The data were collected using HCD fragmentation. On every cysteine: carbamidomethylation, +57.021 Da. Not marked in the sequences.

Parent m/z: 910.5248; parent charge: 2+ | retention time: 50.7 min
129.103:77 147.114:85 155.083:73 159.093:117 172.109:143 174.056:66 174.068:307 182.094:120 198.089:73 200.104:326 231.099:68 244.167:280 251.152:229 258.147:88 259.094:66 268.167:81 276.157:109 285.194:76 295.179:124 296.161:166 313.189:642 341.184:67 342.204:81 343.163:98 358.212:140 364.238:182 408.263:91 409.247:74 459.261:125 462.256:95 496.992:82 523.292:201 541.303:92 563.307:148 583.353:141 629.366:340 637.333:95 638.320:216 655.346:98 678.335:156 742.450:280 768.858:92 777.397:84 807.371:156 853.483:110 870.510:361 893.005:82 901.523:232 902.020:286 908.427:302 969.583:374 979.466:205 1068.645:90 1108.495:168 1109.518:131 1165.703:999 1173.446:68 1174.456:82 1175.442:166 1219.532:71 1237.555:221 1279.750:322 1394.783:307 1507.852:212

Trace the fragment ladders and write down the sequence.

Precursor at m/z 910.5248 and 2+, hence neutral mass 1819.035 Da.

The y-ion series, read from the C-terminus, with a start of 19.018 (water plus a proton):
y1 147.114: +128.096 = K
y2 244.167: +97.053 = P
y3 358.212: +114.045 = N
y4 459.261: +101.049 = T
y6 629.366: +170.105 = a gap that fits A + V, or G + L/I (order open)
y7 742.450: +113.084 = L/I
y8 870.510: +128.060 = Q
y9 969.583: +99.073 = V
y10 1068.645: +99.062 = V
y11 1165.703: +97.058 = P
y12 1279.750: +114.047 = N
y13 1394.783: +115.033 = D
y14 1507.852: +113.069 = L/I
Delta mass, final y ion to intact peptide (MH+): 312.19 = maybe R + R

b-ion ladder, read starting at the N-terminus, from a single proton (1.007):
b2 200.104: +199.097 = a gap that fits A + Q (order open)
b3 313.189: +113.085 = L/I
b5 541.303: +228.114 = a gap that fits D + L/I, or E + V (order open)
b6 655.346: +114.043 = N

From these steps alone: {199.097}LLDNPVVQL{170.105}TNPK. Each L may be isoleucine.

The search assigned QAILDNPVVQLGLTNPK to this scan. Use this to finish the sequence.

199.097 = QA (calculated 199.096)
170.105 = GL (calculated 170.106)
Peptide mass: 1819.020 Da (calculated).

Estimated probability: 99%
Annotated peaks:
mz,ion
129.103,y1-H2O+
147.114,y1+
172.109,a2+
182.094,b2-H2O+
200.104,b2+
244.167,y2+
285.194,a3+
295.179,b3-H2O+
296.161,b3-NH3+
313.189,b3+
341.184,y3-NH3+
342.204,int ILD
343.163,int LDN
358.212,y3+
408.263,b4-H2O+
409.247,b4-NH3+
459.261,y4+
523.292,b5-H2O+
541.303,b5+
583.353,y11++
629.366,y6+
637.333,b6-H2O+
638.320,b6-NH3+
655.346,b6+
742.450,y7+
853.483,y8-NH3+
870.510,y8+
901.523,p-H2O++
902.020,p-NH3++
969.583,y9+
1068.645,y10+
1165.703,y11+
1279.750,y12+
1394.783,y13+
1507.852,y14+